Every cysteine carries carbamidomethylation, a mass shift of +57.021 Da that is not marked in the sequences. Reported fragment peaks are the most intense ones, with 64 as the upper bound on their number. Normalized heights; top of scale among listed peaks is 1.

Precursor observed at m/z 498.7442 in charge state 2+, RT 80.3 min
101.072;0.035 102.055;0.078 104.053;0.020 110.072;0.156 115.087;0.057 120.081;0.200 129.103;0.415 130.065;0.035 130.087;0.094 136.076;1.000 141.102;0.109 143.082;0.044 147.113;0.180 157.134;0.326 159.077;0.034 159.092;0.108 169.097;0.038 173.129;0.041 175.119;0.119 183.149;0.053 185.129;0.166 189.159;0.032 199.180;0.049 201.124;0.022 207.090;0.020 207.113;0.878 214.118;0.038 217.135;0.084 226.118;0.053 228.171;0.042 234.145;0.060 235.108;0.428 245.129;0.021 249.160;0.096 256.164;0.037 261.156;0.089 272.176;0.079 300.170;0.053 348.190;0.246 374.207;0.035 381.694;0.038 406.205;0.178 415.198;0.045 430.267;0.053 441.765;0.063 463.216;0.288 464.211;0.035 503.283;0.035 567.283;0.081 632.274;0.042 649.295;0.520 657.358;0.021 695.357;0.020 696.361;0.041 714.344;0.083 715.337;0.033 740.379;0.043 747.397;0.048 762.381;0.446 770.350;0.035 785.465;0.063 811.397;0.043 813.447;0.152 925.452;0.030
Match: AYLWDSNK
Match confidence: 99%
Other contenders: none in contention
Elemental formula: C46H65N11O14; Precursor error: +2.6 ppm; Explained intensity: 61%; Cleavages seen: 7 of 7; Precursor neutral mass: 995.474 Da; Order not shown by the fragments: none
Explained peaks:
y1 +K 147.11
y2 +N 261.16
y4 +DS 463.22
y6 +LW 762.38
y6^2+ 381.69
y7 +Y 925.45
b2 +AY 235.11
b3 +L 348.19
b5 +WD 649.30
y1-H2O 129.10
y1-NH3 130.09
y5-NH3 632.27
a2 207.11
int. LW-CO 272.18
int. LW 300.17
int. LWD 415.20
imm(Y) 136.08
imm(W) 159.09

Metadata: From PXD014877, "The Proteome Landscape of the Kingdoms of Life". Sample conditions: organism: Gallus gallus; fraction: high-pH fraction 7. enzyme=trypsin. Run on Q Exactive, fragmented with HCD.